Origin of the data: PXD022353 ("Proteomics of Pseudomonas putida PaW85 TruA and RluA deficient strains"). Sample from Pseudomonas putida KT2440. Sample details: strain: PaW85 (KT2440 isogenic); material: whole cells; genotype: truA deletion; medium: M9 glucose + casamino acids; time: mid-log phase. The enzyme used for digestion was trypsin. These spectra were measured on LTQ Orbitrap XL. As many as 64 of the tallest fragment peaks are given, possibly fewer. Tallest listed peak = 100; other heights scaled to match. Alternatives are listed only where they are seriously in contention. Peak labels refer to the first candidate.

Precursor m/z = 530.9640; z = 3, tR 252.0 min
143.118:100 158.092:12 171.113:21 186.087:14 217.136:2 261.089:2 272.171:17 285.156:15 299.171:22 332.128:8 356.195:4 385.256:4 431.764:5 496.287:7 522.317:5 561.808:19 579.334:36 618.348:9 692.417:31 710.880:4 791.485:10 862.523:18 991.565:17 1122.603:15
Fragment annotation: 272.17 = y2; 385.26 = y3; 522.32 = y4; 579.33 = y5; 692.42 = y6; 791.49 = y7; 862.52 = y8; 431.76 = y8++; 991.57 = y9; 496.29 = y9++; 1122.60 = y10; 561.81 = y10++; 618.35 = y11++; 710.88 = y13++; 171.11 = b2; 285.16 = b3; 356.20 = b4; 158.09 = y1-NH3; 143.12 = a2; 186.09 = int. NA; 261.09 = int. ME; 299.17 = int. INA; 332.13 = int. MEA
What it could be:
#1 GINALMEAVLGHLPR, tentative
#2 GINALMEAVLGHIPR, tentative
I/L variants: identical fragment masses.
Measured neutral mass: 1589.870 Da